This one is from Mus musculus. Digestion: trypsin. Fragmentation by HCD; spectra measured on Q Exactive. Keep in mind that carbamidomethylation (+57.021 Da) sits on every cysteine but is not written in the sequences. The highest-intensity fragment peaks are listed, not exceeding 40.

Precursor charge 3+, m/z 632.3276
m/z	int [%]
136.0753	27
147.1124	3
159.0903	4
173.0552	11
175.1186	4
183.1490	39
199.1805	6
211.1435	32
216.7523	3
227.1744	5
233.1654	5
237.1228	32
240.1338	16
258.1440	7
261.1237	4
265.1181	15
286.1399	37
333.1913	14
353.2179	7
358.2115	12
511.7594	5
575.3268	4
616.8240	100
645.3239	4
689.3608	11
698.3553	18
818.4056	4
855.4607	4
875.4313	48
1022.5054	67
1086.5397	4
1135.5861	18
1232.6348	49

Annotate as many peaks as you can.
136.08	imm. Y
147.11	y1
159.09	imm. W
173.06	b2
183.15	int. PL-CO
199.18	int. LL-CO
211.14	int. PL
227.17	int. LL
237.12	int. TY-CO
258.14	a3
261.12	int. YP
265.12	int. TY
286.14	b3
333.19	y2
358.21	int. PLF
511.76	y7++
575.33	y3
616.82	y9++
645.32	b6-H2O
689.36	y4
698.36	y10++
818.41	y5
855.46	b8-H2O
875.43	y6
1022.51	y7
1135.59	y8
1232.63	y9

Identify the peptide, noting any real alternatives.
#1 GDLLTYPLFGENK(+114.04)WK (confidence 99%)

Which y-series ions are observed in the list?
y1, y2, y3, y4, y5, y6, y7, y8, y9 and y10.